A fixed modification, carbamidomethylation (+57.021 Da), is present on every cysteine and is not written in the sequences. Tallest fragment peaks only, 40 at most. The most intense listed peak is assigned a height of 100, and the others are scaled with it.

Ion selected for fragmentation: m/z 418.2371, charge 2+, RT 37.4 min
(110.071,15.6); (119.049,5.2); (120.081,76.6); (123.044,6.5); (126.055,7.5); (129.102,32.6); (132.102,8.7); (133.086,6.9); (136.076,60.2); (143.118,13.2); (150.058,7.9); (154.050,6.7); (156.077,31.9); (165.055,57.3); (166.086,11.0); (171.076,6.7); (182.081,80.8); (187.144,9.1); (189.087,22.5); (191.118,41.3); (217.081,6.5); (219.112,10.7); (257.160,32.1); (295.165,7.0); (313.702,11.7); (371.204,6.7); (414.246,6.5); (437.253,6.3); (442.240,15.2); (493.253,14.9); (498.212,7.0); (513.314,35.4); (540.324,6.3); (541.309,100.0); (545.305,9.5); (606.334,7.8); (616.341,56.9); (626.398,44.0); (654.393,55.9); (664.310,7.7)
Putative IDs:
* VDRAVIY - confident, 98%
PTMs: none
Formula: C38H62N10O11
Mass error: -0.4 ppm
Backbone bonds with an ion: 4 of 6
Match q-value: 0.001
Protein: Myosin-10 (MYH10, P35580)
Position in protein: 16-22
Protein's organism: Homo sapiens
Order taken from the database: V1-R3
Fragment ions: 182.081 y1 +Y; 295.165 y2 +I; 371.204 b3 +VDR; 442.240 b4 +A; 541.309 b5 +V; 654.393 b6 +I; 414.246 a4; 513.314 a5; 626.398 a6; 136.076 Imm-Y

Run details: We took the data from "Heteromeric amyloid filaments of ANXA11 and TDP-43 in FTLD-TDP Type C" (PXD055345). The sample originates from Homo sapiens. Recorded for this sample: material: prefrontal cortex, sarkosyl-insoluble filament extract; clinical group: FTLD-TDP type C; extract: sarkosyl-insoluble, chymotrypsin digest; fraction: 1. Enzyme used for proteolysis: chymotrypsin. MS instrument: Q Exactive Plus | fragmentation: HCD.